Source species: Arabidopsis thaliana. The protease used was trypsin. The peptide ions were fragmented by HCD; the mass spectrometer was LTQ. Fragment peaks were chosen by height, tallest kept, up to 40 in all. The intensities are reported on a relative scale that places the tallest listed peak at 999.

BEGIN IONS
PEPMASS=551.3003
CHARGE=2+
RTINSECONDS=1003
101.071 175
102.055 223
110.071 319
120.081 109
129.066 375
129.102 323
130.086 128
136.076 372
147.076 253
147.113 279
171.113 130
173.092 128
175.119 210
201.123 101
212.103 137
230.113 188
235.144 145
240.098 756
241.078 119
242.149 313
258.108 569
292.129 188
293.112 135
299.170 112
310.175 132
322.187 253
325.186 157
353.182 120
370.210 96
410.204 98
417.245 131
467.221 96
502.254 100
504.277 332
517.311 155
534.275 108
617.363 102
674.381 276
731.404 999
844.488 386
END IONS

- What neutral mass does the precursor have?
  By the relation M = (m/z − 1.00728) × 2, M is 1100.586 Da.

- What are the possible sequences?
  EQIGGLSGNVK - 0.99

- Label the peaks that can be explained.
  101.071 Q immonium, 102.055 a1, 129.102 y1-H2O, 130.086 y1-NH3, 147.113 y1, 171.113 int IG, 201.123 int LS, 230.113 a2, 240.098 b2-H2O, 242.149 int QI, 258.108 b2, 299.170 int QIG, 353.182 b3-H2O, 410.204 b4-H2O, 417.245 y4, 467.221 b5-H2O, 504.277 y5, 617.363 y6, 674.381 y7, 731.404 y8, 844.488 y9

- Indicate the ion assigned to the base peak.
  The peak at m/z 731.404 belongs to y8, i.e. the last 8 residues (GGLSGNVK), charge 1+.

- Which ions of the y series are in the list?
  y1, y4, y5, y6, y7, y8 and y9.